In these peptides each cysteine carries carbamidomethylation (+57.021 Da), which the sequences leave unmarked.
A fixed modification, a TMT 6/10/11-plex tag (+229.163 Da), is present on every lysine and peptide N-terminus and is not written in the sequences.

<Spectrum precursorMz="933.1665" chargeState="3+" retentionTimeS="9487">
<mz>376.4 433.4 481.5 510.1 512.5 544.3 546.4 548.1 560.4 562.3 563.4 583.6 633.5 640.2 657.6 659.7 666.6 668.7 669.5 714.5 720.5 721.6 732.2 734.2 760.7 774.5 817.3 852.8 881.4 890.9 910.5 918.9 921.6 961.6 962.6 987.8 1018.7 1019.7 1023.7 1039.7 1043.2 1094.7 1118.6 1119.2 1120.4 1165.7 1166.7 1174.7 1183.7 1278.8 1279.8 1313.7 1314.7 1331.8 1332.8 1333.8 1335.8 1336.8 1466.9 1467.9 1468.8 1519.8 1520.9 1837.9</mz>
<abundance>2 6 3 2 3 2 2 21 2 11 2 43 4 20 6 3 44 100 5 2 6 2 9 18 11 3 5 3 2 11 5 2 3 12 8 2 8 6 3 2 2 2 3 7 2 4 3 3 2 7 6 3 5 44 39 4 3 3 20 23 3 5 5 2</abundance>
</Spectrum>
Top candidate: GSSTPPGPIAALGMPDTGPGSSSLGK, almost certain
Calculated mass: 2796.4733 Da
Bond coverage: 15 of 25
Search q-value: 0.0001
Protein match: FYVE, RhoGEF and PH domain-containing protein 3 (FGD3, Q5JSP0)
Residues: 6-31
Taxon: Homo sapiens
Order not fixed by the main ion series: G1-T4, P5-P8, P15-D16, P19-S21, L24-G25
Explained peaks: 376.4 -> y1+ | 481.5 -> y8++ | 510.1 -> y9++ | 544.3 -> b4-H2O+ | 546.4 -> y3+ | 548.1 -> b10++ | 560.4 -> y10++ | 562.3 -> b4+ | 563.4 -> b4+ 13C | 583.6 -> b11++ | 633.5 -> y4+ | 640.2 -> b12++ | 666.6 -> y12++ | 668.7 -> b13++ | 720.5 -> y5+ | 721.6 -> y5+ 13C | 732.2 -> y13++ | 734.2 -> b14++ | 760.7 -> y14++ | 852.8 -> y16++ | 890.9 -> b17++ | 910.5 -> b8+ | 961.6 -> y8+ | 962.6 -> y8+ 13C | 1018.7 -> y9+ | 1019.7 -> y9+ 13C | 1023.7 -> b9+ | 1039.7 -> b21++ | 1094.7 -> b10+ | 1118.6 -> y22++ | 1165.7 -> b11+ | 1166.7 -> b11+ 13C | 1278.8 -> b12+ | 1279.8 -> b12+ 13C | 1313.7 -> y12-H2O+ | 1314.7 -> y12-NH3+ | 1331.8 -> y12+ | 1332.8 -> y12+ 13C | 1335.8 -> b13+ | 1336.8 -> b13+ 13C | 1466.9 -> b14+ | 1519.8 -> y14+ | 1520.9 -> y14+ 13C

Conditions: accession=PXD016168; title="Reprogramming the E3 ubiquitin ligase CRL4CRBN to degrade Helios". Source species: Homo sapiens. Sample conditions: run type: fraction series; strain: Jurkat; material: cells; health: T-cell acute lymphoblastic leukemia cell line; time: 4 hours; tmt channels: vehicle (DMSO) x3, ALV1 1 µM, ALV2 1 µM; fraction: 11. The peptides result from digestion with trypsin. Spectra were recorded on Orbitrap Fusion Lumos using CID fragmentation. Fragment m/z values are accurate only to about 0.5.